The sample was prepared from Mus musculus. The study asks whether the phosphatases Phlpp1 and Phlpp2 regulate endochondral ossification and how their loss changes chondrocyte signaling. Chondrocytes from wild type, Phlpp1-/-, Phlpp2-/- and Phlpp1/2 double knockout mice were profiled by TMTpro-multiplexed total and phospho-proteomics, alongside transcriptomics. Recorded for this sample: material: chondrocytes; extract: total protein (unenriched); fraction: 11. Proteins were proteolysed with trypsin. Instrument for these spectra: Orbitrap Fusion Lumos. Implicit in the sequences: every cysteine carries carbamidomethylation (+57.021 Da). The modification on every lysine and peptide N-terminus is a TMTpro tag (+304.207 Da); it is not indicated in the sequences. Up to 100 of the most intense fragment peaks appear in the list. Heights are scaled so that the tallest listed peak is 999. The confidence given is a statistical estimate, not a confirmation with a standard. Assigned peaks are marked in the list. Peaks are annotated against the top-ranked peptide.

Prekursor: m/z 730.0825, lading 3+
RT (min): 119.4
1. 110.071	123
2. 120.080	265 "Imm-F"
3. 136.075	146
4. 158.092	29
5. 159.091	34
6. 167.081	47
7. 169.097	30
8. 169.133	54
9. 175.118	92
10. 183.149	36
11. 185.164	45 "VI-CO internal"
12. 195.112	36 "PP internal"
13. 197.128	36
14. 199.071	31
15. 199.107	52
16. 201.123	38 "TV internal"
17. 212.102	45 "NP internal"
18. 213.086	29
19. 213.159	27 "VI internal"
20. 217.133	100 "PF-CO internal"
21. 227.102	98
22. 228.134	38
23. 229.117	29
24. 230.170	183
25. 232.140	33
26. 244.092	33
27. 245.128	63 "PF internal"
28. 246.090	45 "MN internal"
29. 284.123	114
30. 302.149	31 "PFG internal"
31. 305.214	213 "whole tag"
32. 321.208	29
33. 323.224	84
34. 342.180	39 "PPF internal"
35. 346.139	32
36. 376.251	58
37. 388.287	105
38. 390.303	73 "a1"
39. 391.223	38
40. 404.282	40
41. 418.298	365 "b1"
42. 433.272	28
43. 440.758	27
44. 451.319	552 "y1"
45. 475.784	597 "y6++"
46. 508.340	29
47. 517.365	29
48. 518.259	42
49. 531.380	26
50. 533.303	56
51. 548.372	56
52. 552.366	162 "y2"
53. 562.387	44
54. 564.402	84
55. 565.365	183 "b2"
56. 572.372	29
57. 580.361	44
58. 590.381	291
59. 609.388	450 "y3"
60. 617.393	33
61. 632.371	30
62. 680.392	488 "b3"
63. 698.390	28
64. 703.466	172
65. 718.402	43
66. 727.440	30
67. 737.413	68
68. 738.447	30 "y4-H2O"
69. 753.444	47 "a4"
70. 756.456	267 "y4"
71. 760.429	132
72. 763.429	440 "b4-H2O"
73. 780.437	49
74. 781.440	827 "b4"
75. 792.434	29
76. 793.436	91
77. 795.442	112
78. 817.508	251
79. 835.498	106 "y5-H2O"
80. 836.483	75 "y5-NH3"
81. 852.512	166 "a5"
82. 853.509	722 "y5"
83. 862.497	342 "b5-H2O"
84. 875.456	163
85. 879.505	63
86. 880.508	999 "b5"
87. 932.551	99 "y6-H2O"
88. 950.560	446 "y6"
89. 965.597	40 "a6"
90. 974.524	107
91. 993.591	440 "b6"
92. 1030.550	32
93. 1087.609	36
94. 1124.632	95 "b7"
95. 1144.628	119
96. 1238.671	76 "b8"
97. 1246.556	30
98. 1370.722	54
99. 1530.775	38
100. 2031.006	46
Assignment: LFDTVIMNPPFGTK
Confidence: 0.99
Modified residues: only the fixed ones
Chemical formula: C90[13C]14H164N18[15N]4O26S
Precursor mass error: -0.1 ppm
Bonds covered: 13 of 13
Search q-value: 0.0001
Protein: rRNA N(6)-adenosine-methyltransferase METTL5 (Mettl5, Q8K1A0)
Position in protein: 119-132
Species: Mus musculus
Observed mass: 2187.226 Da